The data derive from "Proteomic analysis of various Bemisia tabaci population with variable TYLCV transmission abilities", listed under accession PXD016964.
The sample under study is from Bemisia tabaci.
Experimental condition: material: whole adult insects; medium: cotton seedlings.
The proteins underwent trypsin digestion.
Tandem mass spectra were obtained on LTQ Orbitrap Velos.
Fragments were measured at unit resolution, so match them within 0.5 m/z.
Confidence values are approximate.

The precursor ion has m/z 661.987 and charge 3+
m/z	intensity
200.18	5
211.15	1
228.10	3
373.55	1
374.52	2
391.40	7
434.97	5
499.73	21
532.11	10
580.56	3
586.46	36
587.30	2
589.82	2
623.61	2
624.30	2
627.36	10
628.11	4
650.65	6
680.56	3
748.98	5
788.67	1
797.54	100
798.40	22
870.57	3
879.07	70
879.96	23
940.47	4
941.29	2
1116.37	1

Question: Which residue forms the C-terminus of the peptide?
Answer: Arginine, R.

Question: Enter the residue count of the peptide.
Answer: The peptide is 15 residues long.

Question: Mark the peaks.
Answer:
y(10)++ 680.56
y(11)++ +H 748.98
y(11)+++ 499.73
y(12)++ +P 797.54
y(12)+++ 532.11
y(13)++ +Y 879.07
y(13)+++ 586.46
b(2)+ +NI 228.10
b(3)+ +Y 391.40
a(2)+ 200.18

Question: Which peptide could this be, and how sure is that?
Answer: NIYPHNYVDYNRYPR
Confidence: 99%

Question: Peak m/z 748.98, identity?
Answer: The signal at m/z 748.98 is annotated y(11)++: the last 11 residues (HNYVDYNRYPR), charge 2+.

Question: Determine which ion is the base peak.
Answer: The m/z 797.54 peak is y(12)++, meaning the last 12 residues (PHNYVDYNRYPR), charge 2+.

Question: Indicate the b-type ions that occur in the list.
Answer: b2 and b3.

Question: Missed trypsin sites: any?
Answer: Missed after R12; count 1.